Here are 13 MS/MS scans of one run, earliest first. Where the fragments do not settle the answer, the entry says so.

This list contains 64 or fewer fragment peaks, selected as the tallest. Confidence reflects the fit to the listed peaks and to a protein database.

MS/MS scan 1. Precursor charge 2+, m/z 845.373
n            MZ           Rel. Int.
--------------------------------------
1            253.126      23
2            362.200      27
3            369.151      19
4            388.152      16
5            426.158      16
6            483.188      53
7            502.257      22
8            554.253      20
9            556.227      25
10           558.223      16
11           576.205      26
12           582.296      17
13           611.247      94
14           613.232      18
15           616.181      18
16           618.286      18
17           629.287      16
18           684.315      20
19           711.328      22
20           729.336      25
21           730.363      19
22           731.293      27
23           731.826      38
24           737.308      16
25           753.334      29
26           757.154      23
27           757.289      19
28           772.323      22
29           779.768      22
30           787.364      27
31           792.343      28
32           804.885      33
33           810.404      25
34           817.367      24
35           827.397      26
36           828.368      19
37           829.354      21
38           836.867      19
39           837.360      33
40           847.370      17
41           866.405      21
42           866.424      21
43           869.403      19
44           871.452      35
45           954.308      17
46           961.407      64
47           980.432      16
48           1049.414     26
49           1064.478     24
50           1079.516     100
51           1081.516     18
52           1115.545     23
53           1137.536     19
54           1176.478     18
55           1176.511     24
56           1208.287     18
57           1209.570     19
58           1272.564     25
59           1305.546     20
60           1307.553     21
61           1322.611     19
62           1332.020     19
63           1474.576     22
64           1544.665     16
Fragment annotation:
369.15  y(3)
426.16  y(4)
483.19  y(5)
611.25  y(7)
711.33  b(7)-18
729.34  b(7)
772.32  b(16)^2
836.87  precursor-17^2
866.41  b(8)
961.41  y(10)
980.43  b(9)
1079.52  b(10)
1176.51  y(12)
1305.55  y(13)
Peptide matches:
#1 GEVVENTHNVGAGGC(+47.98)AK - 65%

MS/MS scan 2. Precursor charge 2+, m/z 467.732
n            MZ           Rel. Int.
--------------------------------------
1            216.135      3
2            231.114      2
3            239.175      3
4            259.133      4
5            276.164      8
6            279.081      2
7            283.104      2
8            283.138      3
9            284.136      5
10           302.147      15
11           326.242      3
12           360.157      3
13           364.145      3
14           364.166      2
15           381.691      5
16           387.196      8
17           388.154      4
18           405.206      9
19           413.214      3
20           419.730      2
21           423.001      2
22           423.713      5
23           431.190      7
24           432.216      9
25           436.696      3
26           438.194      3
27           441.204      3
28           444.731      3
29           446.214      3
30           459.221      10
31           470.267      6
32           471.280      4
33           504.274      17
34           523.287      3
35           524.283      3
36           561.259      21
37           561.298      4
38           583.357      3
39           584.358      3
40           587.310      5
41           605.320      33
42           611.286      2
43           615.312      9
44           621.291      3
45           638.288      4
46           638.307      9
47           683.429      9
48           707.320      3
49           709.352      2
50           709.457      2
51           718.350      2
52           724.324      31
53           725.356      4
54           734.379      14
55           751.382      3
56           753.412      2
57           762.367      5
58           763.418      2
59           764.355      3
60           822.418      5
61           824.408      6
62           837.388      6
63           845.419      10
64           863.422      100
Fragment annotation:
276.16  y(2)
387.20  y(3)-18
405.21  y(3)
431.19  b(4)
432.22  y(7)^2
459.22  precursor-17^2
504.27  y(4)
587.31  y(5)
734.38  y(6)
863.42  y(7)
Peptide matches:
#1 AEFT(-18.01)VETR - 75%
#2 AE(-18.01)FTVETR - 10%
From protein: Filamin-A (FLNA, P21333)
Protein positions: 302-309
Species: Homo sapiens

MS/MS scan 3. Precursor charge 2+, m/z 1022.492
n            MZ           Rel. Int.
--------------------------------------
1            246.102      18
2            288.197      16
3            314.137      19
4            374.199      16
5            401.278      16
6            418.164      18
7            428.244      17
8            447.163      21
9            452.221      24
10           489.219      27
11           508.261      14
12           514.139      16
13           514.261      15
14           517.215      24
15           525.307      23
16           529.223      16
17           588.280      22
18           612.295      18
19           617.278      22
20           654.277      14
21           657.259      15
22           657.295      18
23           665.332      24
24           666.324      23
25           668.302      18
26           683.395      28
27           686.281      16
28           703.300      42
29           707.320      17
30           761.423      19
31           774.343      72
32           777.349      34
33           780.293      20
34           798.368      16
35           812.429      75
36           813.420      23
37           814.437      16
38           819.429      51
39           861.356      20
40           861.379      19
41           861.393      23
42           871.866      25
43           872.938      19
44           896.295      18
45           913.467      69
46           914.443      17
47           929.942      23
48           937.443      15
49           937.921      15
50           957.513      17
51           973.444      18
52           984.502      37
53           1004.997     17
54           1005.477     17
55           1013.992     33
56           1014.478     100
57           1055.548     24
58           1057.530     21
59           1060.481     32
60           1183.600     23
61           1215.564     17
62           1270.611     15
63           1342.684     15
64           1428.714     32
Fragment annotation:
517.22  b(5)
683.40  y(6)
703.30  b(7)
774.34  b(8)
812.43  y(7)
861.38  b(9)
913.47  y(8)
937.44  y(18)^2
984.50  y(9)
1013.99  precursor-17^2
1055.55  y(10)
1060.48  b(11)
1183.60  y(11)
1428.71  y(14)
Peptide matches:
#1 AVEGC(+57.02)VSASQAATED(-18.01)GQLLR - 75%

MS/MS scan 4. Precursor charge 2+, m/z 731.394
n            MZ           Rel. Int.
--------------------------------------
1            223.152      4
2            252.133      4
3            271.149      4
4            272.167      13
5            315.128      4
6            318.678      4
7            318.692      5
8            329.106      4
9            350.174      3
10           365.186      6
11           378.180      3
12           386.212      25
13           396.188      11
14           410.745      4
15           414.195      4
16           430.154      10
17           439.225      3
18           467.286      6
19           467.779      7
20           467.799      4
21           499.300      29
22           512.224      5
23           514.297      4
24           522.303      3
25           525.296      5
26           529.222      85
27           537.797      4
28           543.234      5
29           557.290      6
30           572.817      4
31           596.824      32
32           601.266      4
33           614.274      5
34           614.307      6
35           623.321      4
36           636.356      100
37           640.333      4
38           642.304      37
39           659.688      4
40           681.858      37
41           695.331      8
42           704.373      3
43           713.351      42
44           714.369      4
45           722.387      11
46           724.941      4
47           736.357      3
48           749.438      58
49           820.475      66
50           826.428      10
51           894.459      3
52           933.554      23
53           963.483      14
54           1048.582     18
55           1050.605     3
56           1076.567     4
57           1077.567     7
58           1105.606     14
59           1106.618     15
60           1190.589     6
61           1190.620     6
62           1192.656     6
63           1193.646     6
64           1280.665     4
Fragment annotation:
252.13  b(3)-18
272.17  y(2)
386.21  y(3)
396.19  b(5)-18
410.75  y(7)^2
414.20  b(5)
467.29  y(8)^2
499.30  y(4)
529.22  b(6)
596.82  y(11)^2
614.31  a(7)
636.36  y(5)
640.33  y(12)^2
642.30  b(7)
695.33  b(8)-18
713.35  b(8)
722.39  precursor-18^2
749.44  y(6)
820.48  y(7)
826.43  b(9)
933.55  y(8)
963.48  b(10)
1048.58  y(9)
1076.57  b(11)
1105.61  y(10)
1106.62  y(10) isotope
1190.62  b(12)
1192.66  y(11)
Peptide matches:
#1 (+26.02)-VGSSGDIALHINPR - 70%

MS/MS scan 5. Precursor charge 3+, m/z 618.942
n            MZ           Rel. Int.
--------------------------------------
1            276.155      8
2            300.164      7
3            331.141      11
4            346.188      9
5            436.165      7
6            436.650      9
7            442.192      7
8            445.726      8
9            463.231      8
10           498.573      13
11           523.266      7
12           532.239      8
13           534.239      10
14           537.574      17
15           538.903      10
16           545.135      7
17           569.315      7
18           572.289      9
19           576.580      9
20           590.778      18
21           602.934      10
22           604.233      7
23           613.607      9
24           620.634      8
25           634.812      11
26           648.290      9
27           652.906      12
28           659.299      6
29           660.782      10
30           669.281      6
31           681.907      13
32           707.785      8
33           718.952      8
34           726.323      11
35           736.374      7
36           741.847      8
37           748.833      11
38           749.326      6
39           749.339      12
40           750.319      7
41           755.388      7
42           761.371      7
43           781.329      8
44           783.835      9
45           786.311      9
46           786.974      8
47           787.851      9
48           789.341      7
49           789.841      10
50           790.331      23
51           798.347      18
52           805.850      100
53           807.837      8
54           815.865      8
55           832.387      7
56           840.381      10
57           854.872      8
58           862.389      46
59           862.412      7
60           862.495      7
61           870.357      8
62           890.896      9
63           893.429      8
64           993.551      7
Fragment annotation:
276.16  y(2)
534.24  y(9)^2
590.78  y(10)^2
648.29  y(11)^2
781.33  b(14)-18^2
790.33  b(14)^2
805.85  y(14)^2
854.87  b(15)^2
862.39  y(15)^2
Peptide matches:
#1 MLDAEDIVNTARPDEK + a calcium ion in place of two protons (+37.947 Da) (site open) - 40%

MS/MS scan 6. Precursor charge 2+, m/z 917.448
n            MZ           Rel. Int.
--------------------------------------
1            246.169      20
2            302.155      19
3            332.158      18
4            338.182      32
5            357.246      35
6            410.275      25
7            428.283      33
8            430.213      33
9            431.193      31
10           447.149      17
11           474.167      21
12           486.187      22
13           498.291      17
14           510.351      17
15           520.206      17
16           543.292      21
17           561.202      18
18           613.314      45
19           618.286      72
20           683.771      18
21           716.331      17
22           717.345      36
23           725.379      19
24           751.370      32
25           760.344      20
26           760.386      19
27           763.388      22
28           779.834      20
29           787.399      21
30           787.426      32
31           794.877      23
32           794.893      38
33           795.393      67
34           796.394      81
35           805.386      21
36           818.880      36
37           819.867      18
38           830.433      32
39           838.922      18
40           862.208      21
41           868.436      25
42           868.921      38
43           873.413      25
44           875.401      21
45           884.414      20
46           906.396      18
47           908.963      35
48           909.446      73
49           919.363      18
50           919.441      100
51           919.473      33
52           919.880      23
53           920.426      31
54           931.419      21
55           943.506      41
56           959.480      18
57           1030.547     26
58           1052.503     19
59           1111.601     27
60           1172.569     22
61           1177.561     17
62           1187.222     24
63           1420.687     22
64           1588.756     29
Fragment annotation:
498.29  b(5)
613.31  b(6)
618.29  y(5)
717.35  y(6)
760.34  y(13)-17^2
760.39  b(7)
830.43  y(7)
875.40  b(8)
959.48  y(8)
Peptide matches:
#1 VVVAEN(+0.98)FDEIVNNENK - 65%
#2 VVVAENFDEIVNNENK at M+1 - 5%

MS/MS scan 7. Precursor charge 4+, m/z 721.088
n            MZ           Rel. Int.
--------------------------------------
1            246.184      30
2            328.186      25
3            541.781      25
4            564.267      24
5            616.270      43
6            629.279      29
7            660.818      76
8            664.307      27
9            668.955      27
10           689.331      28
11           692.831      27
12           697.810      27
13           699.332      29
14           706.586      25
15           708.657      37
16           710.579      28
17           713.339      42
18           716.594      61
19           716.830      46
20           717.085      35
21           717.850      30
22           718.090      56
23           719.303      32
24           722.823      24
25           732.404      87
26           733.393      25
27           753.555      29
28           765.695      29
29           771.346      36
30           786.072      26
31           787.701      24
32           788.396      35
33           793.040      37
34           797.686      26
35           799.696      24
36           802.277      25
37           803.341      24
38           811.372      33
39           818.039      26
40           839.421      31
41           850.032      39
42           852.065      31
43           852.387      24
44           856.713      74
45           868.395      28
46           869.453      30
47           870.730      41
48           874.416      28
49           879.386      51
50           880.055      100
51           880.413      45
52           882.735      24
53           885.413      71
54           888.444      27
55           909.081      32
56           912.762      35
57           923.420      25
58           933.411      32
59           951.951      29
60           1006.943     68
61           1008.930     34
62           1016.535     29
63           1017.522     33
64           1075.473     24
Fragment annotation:
246.18  y(2)
716.59  precursor-18^4
716.83  precursor-17^4
717.09  precursor-17^4 isotope
732.40  y(6)
788.40  y(13)^2
839.42  y(22)^3
869.45  y(7)
879.39  b(23)^3
923.42  y(24)^3
933.41  b(17)^2
1006.94  b(18)^2
1016.54  y(8)
1075.47  b(19)^2
Peptide matches:
#1 LDVYLSHNPAGTSVQNMFHWTQAVK, carrying a calcium ion in place of two protons (+37.947 Da) at an undetermined site - 40%

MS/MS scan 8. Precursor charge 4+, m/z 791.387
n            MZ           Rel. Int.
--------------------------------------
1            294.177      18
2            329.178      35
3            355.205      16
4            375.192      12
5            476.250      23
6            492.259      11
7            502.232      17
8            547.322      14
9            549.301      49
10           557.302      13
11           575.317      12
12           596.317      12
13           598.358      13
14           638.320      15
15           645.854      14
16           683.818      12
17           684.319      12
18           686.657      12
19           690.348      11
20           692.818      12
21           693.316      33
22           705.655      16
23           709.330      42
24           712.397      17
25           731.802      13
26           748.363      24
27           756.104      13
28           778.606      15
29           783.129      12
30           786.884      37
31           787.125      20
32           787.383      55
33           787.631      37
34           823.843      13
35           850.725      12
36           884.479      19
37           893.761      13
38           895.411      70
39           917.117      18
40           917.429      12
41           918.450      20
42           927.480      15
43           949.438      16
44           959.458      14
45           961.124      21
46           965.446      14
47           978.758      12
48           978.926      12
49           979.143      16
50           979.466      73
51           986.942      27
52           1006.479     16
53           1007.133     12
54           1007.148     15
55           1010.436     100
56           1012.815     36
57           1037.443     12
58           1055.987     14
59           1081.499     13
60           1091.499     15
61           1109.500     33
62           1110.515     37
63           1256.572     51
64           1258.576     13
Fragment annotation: -
Peptide matches: unidentified

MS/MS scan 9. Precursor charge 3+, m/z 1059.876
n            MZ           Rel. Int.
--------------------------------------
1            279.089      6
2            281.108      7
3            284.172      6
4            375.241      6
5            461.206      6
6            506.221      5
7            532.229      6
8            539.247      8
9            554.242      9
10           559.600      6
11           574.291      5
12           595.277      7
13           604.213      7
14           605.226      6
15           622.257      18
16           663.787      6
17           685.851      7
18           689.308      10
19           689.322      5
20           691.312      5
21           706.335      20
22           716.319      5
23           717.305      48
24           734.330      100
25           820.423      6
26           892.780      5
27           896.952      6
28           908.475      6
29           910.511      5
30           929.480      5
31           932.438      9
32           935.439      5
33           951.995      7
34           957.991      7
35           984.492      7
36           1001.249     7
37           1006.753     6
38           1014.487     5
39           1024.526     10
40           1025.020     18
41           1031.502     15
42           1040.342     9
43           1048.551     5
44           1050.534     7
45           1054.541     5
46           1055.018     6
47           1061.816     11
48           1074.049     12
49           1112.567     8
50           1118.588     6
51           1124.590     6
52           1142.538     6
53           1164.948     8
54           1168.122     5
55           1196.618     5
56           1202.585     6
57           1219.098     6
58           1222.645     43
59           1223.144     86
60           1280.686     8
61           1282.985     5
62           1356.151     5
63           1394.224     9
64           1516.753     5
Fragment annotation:
284.17  y(2)
506.22  b(4)
716.32  b(6)-18
717.31  b(6)-17
734.33  b(6)
929.48  y(26)^3
932.44  b(8)
1014.49  b(9)-17
1024.53  y(19)^2
1025.02  b(19)-17^2
1031.50  b(9)
1074.05  y(20)^2
1112.57  y(10)
1118.59  b(21)^2
1222.65  y(23)^2
1223.14  y(23)^2 isotope
Peptide matches:
#1 LDYNN(+0.98)IPTVVFSHPPIGTVGLTEDEAIHK - 50%
#2 LDYN(+0.98)NIPTVVFSHPPIGTVGLTEDEAIHK - 35%
From protein: Glutathione reductase, mitochondrial (GSR, P00390)
Protein positions: 406-434
Species: Homo sapiens

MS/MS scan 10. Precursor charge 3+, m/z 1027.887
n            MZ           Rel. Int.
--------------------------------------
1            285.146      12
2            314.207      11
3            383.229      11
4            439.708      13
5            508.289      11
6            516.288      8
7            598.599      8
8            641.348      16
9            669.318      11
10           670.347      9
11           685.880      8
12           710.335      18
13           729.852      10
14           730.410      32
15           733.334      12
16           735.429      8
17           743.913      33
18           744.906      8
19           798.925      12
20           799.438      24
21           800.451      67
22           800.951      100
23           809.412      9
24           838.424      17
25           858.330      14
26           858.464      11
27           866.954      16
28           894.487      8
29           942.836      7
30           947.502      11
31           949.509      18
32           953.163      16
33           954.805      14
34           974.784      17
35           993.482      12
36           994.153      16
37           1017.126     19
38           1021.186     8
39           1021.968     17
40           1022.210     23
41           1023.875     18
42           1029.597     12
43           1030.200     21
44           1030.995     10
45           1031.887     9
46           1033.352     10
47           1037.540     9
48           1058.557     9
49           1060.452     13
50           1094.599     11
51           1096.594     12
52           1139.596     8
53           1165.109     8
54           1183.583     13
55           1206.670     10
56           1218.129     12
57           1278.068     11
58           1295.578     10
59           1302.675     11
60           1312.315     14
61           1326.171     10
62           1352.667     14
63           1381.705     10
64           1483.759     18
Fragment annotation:
314.21  b(3)
508.29  b(4)
670.35  y(6)
743.91  b(13)^2
800.45  b(14)^2
800.95  b(14)^2 isotope
866.95  y(16)^2
894.49  b(7)
1022.21  precursor-17^3
1094.60  b(9)
1206.67  b(22)^2
Peptide matches:
#1 LLSH(+57.02)C(+57.02)LLVTLAAHLPAEFTPAVHASLDK - 35%
#2 (+57.02)-LLSHC(+57.02)LLVTLAAHLPAEFTPAVHASLDK - 5%

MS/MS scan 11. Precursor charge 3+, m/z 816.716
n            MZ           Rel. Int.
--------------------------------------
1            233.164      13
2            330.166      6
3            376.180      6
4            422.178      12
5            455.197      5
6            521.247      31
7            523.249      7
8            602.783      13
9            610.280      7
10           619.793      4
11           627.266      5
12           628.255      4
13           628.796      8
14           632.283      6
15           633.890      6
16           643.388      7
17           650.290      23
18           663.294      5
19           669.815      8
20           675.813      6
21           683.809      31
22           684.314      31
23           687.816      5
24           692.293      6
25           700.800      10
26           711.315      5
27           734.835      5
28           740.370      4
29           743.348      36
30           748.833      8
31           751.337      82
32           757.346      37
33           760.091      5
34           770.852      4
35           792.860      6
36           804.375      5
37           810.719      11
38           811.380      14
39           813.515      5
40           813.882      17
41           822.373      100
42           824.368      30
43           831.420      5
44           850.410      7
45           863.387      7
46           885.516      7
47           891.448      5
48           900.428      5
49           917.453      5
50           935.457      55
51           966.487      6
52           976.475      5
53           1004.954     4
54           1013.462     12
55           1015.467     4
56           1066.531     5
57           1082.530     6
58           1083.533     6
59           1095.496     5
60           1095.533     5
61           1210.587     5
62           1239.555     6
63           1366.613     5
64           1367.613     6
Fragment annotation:
330.17  internal-TEV
376.18  y(6)^2
422.18  y(3)
521.25  y(4)
619.79  b(9)^2
632.28  y(5)-18
650.29  y(5)
683.81  b(10)^2
684.31  b(10)^2 isotope
748.83  b(11)-17^2
751.34  y(6)
757.35  b(11)^2
804.38  y(7)-18
810.72  precursor-18^3
811.38  b(6)-18
813.88  b(12)^2
822.37  y(7)
917.45  y(8)-18
935.46  y(8)
976.48  b(7)
1082.53  y(9)
1083.53  y(9) isotope
1210.59  y(10)
1366.61  b(10)
1367.61  b(10) isotope
Peptide matches:
#1 (+57.02)-IFYPHNFFDQFLATEVC(+57.02)SR - 40%
#2 IFYPH(+57.02)NFFDQFLATEVC(+57.02)SR - 35%

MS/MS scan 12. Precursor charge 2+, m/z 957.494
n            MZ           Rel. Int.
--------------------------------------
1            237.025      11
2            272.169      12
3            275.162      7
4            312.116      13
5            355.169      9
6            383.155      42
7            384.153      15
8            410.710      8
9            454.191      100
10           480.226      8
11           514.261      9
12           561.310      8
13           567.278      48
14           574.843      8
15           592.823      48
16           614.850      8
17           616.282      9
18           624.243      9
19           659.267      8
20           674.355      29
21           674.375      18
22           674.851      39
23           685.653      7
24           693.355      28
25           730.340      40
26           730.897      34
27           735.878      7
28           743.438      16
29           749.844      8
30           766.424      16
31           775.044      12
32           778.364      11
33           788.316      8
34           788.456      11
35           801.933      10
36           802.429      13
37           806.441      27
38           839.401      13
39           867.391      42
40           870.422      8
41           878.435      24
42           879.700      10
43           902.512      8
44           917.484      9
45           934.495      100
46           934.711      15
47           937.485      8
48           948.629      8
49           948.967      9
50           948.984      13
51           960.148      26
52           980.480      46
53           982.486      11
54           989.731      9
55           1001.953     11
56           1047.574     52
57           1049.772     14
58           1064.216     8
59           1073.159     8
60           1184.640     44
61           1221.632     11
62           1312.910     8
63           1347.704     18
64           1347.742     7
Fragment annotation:
312.12  b(3)
383.16  b(4)
454.19  b(5)
567.28  b(6)
592.82  y(9)^2
674.36  y(10)^2
674.85  y(10)^2 isotope
693.36  y(5)
730.34  b(7)
730.90  y(11)^2
801.93  y(13)^2
802.43  y(13)^2 isotope
806.44  y(6)
839.40  a(8)
867.39  b(8)
934.50  y(7)
948.98  precursor-17^2
980.48  b(9)
1047.57  y(8)
1184.64  y(9)
1221.63  b(11)
1347.70  y(10)
Peptide matches:
#1 (-18.01)-EAEAAIYHLQLFEELR - 75%

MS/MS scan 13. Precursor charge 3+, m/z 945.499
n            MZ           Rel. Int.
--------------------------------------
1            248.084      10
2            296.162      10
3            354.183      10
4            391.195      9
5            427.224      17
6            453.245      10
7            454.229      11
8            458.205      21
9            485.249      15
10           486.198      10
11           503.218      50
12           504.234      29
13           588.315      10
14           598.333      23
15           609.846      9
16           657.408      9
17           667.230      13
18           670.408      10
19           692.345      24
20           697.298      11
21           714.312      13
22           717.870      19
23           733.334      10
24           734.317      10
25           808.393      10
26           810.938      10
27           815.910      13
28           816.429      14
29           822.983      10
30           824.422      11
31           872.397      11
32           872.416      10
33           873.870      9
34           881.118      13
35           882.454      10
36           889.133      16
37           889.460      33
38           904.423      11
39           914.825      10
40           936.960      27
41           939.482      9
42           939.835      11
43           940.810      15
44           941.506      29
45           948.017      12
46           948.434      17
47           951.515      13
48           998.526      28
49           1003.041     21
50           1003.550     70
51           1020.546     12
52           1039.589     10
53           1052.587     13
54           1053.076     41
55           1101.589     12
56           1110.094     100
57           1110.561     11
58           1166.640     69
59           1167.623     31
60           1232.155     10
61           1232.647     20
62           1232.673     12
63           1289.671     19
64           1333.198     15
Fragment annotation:
354.18  b(4)-18
485.25  y(4)
486.20  b(5)-17
503.22  b(5)
598.33  y(5)
714.31  b(7)-17
889.46  b(17)-18^2
939.48  precursor-18^3
939.84  precursor-17^3
1003.04  y(18)^2
1039.59  y(9)
1052.59  y(19)^2
1101.59  y(20)-17^2
1110.09  y(20)^2
1110.56  b(21)-17^2
1166.64  y(21)^2
1232.16  y(22)^2
1232.65  y(22)^2 isotope
Peptide matches:
#1 GISNMLDVN(-17.03)GLFTLSHITQLVLSHNK - 35%

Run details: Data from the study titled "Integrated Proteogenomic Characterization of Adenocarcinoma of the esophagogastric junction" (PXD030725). The sample originates from Homo sapiens. Recorded for this sample: material: esophagogastric junction tissue. The peptides come from proteins digested with trypsin. Instrument used: autoflex.